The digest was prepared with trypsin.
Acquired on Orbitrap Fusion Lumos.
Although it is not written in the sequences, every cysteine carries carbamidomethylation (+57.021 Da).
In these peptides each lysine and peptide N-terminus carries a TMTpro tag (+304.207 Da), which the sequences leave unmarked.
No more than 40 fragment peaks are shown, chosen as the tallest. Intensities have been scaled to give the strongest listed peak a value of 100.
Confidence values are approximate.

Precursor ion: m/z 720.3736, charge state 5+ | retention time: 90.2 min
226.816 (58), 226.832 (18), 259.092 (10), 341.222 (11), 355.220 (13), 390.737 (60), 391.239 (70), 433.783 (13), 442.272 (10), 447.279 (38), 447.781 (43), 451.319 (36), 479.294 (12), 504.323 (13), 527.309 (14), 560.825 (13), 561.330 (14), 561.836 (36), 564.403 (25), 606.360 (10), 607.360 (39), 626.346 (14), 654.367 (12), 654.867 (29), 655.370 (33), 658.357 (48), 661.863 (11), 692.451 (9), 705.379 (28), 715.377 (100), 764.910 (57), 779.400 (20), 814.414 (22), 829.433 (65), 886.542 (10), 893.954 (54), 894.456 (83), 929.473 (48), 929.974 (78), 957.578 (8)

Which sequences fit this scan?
{"HRLDVQFDNVEEAIAM[+15.9949]SAMYAANHLK": "95%"}

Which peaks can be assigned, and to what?
mz,ion
451.32,y1 +K
564.40,y2 +L
886.54,y5 +ANH
957.58,y6 +A
479.29,y6 2+
560.83,y7 2+ +Y
626.35,y8 2+ +M
661.86,y9 2+ +A
705.38,y10 2+ +S
814.41,y12 2+ +AM[+15.9949]
442.27,b1 +H
527.31,b6 2+
658.36,b8 2+ +FD
715.38,b9 2+ +N
764.91,b10 2+ +V
829.43,b11 2+ +E
893.95,b12 2+ +E
929.47,b13 2+ +A
259.09,internal EE
561.33,y7 2+ M+1
894.46,b12 2+ M+1
929.97,b13 2+ M+1